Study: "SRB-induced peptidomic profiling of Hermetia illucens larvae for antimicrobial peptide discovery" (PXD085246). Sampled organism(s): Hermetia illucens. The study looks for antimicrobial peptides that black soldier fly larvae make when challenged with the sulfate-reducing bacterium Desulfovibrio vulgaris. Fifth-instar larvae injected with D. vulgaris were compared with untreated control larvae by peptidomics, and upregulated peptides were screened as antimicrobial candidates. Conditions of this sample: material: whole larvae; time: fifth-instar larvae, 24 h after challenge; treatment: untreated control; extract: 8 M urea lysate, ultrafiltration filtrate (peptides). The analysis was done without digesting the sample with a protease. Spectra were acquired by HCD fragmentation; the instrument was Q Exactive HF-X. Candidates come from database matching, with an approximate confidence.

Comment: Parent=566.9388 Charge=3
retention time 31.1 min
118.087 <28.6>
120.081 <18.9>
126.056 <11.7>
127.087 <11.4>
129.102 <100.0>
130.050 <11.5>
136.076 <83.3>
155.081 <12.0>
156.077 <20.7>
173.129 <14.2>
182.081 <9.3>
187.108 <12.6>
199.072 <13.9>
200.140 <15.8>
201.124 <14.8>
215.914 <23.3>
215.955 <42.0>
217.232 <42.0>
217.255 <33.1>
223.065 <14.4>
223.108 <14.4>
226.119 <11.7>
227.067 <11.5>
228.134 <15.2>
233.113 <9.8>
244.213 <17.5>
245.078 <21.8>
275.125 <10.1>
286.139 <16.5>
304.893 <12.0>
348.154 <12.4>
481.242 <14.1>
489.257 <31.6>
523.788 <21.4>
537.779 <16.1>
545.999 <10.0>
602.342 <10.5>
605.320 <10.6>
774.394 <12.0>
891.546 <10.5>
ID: KDQM(ox)KSINIYDNDV [strong]
Monoisotopic mass: 1697.7931 Da; Precursor mass error: +0.9 ppm; Matched intensity: 20%; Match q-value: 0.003; Neutral mass: 1697.795 Da; Order not shown by the fragments: K1-N8, Y10-N12
Marked peaks: y_1 at 118.087 | imm Y at 136.076 | b_2-H2O at 226.119 | y_2 at 233.113 | b_8²⁺ at 481.242 | b_9²⁺ at 537.779